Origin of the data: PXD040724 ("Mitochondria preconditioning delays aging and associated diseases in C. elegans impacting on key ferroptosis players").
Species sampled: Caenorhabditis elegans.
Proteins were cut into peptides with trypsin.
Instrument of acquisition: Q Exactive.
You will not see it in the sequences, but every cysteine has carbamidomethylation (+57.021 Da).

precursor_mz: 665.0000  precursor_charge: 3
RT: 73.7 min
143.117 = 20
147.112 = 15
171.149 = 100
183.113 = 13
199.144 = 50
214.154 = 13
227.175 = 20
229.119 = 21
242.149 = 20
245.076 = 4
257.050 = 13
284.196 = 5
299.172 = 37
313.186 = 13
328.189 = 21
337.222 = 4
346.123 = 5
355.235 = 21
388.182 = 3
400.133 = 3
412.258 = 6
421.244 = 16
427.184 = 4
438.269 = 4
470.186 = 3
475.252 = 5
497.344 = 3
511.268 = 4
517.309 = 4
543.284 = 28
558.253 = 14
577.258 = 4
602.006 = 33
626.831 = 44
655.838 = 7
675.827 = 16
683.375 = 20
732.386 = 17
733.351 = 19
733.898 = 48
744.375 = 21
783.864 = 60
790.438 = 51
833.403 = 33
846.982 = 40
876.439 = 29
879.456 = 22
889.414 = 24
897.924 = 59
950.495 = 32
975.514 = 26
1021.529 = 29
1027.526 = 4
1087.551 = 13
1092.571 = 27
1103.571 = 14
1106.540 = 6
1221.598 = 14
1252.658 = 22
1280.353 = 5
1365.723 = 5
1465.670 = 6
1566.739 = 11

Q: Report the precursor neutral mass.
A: 1991.978 Da, the result of (m/z minus 1.00728) times 3.

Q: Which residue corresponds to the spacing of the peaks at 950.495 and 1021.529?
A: A residue mass of 71.037, that of alanine (A), matches the observed gap of 71.034.

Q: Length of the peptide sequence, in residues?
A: Residues: 18.

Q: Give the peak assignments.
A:
| m/z | ion |
|---|---|
| 147.11 | y1 |
| 171.15 | a2 |
| 199.14 | b2 |
| 229.12 | int. VE |
| 245.08 | int. DE |
| 328.19 | b3 |
| 346.12 | int. TDE |
| 475.25 | y4 |
| 511.27 | y9 2+ |
| 675.83 | y12 2+ |
| 732.39 | y6 |
| 733.35 | y13 2+ |
| 783.86 | y14 2+ |
| 833.40 | y15 2+ |
| 879.46 | y7 |
| 889.41 | y16-NH3 2+ |
| 897.92 | y16 2+ |
| 950.50 | y8 |
| 1021.53 | y9 |
| 1092.57 | y10 |
| 1221.60 | y11 |
| 1465.67 | y13 |
| 1566.74 | y14 |

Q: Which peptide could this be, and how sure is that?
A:
1. VVEVTDEEAAAFEKEQAK, very high, 99%